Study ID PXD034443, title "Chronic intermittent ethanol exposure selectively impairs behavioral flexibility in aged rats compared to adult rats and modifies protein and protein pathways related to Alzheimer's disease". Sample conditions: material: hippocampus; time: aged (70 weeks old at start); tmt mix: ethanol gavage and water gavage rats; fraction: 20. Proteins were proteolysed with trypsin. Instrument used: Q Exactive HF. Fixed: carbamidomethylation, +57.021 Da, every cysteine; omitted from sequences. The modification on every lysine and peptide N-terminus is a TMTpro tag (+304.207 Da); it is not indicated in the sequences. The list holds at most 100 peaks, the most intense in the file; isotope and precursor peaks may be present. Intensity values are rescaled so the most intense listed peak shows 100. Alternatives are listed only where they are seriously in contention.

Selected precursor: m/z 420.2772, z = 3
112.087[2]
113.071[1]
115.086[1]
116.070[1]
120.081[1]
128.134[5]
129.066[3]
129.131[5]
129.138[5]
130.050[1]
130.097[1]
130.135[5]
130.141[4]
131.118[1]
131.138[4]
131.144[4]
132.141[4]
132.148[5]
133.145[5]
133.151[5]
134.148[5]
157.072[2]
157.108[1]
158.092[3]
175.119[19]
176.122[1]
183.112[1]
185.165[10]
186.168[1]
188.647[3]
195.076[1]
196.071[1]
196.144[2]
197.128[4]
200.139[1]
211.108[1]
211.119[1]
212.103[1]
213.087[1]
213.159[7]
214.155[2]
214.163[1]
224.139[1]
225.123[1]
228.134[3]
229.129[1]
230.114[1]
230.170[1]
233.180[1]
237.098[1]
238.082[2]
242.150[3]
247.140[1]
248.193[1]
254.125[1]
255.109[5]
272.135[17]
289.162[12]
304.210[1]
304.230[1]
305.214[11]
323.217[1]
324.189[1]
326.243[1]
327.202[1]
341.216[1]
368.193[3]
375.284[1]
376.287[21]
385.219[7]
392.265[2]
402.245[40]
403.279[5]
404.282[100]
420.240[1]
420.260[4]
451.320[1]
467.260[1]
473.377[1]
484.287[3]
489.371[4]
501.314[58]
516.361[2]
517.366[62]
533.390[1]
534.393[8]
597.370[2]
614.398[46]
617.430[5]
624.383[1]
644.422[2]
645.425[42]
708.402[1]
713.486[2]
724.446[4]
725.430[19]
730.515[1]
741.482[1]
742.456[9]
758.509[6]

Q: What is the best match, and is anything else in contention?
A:
#1 VIQIVINR | 99%

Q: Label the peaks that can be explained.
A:
- 404.28: b1
- 517.37: b2
- 501.31: y4
- 614.40: y5
- 645.43: b3
- 402.25: y3
- 376.29: a1
- 175.12: y1
- 725.43: y6-NH3
- 272.14: y2-NH3
- 289.16: y2
- 305.21: cleaved tag
- 185.17: int. IV-CO
- 742.46: y6
- 213.16: int. IV
- 385.22: y3-NH3
- 758.51: b4
- 133.15: reporter
- 132.15: reporter
- 617.43: a3
- 128.13: reporter
- 129.14: reporter
- 133.15: reporter
- 130.14: reporter
- 129.13: reporter
- 134.15: reporter
- 131.14: reporter
- 130.14: reporter
- 489.37: a2
- 131.14: reporter
- 132.14: reporter
- 158.09: y1-NH3
- 484.29: y4-NH3
- 242.15: int. IQ
- 228.13: int. IN
- 597.37: y5-NH3
- 112.09: R-NH3 immonium
- 214.16: int. IQ-CO
- 730.52: a4
- 741.48: b4-NH3
- 327.20: int. VIN
- 341.22: int. QIV
- 157.11: y1-H2O
- 326.24: int. IVI
- 176.12: y1 iso1
- 186.17: int. IV-CO iso1
- 200.14: int. IN-CO
- 214.16: int. IV iso1

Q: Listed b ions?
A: b1, b2, b3 and b4.

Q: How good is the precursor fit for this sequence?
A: Theory gives m/z 420.2771; the error is then +0.3 ppm.

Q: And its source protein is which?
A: AP-2 complex subunit alpha-2 (Ap2a2, P18484), residues 464 to 471.